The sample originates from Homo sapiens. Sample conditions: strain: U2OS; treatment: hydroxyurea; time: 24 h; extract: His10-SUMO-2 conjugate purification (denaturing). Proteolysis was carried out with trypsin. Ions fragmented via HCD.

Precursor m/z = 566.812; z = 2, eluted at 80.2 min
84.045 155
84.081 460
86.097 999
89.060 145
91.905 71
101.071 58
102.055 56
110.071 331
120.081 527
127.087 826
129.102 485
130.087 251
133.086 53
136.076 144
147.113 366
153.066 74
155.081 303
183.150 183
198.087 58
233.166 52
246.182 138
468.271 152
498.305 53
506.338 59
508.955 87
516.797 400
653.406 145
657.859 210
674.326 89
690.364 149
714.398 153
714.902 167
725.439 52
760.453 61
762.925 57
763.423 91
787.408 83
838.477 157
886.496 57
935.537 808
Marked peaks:
  86.097 immonium L/I
  935.537 y8
  120.081 immonium F
  129.102 y1-18
  84.081 immonium K-17
  516.797 y9(2+)
  147.113 y1
  130.087 y1-17
  838.477 y7
  468.271 y8(2+)
  690.364 int(PNAFFL)
  653.406 y5
  246.182 y2
  674.326 int(PPNAFF)
  506.338 y4
  198.087 b2
Best match: [+43.0058]-GPPNAFFLVK 99%
Monoisotopic mass: 1131.6077 Da; Share of listed intensity explained: 60%; Bonds covered: 7 of 9; From protein: Transcriptional enhancer factor TEF-5 (TEAD3, Q99594); Species: Homo sapiens; Observed mass: 1131.609 Da